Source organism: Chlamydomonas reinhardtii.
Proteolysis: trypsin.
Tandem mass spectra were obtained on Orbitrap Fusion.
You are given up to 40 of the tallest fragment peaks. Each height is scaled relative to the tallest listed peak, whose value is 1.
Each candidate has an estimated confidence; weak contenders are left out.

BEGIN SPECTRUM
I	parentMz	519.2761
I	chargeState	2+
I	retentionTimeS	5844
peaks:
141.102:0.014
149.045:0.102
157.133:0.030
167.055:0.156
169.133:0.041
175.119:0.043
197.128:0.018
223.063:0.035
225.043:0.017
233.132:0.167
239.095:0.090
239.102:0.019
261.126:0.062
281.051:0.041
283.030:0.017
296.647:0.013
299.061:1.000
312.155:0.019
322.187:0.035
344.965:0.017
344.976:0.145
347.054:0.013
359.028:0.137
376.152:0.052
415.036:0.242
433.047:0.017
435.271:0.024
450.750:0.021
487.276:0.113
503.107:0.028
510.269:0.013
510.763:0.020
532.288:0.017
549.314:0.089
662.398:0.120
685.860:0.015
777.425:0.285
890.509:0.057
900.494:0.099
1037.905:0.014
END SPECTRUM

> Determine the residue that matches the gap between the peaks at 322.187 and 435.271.
The gap comes to 113.084. The residue that fits is leucine or isoleucine (L/I), residue mass 113.084.

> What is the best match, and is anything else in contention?
M[Oxidation]LDINLFR
Confidence: near certain, 99%

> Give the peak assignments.
y1	175.119
y2	322.187
y3	435.271
y4	549.314
y5	662.398
y6	777.425
y7	890.509
b2	261.126
b3	376.152
y4-17	532.288
b2-64	197.128
b3-64	312.155
a2	233.132
prec-64^2+	487.276
prec-18^2+	510.269
prec-17^2+	510.763

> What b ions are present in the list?
b2 and b3.

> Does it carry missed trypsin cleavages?
None.

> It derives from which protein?
serine--tRNA ligase (CHLRE_03g189400v5, A8IRT6), residues 1 to 8.

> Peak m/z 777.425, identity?
At m/z 777.425: y6, corresponding to the last 6 residues (DINLFR), charge 1+.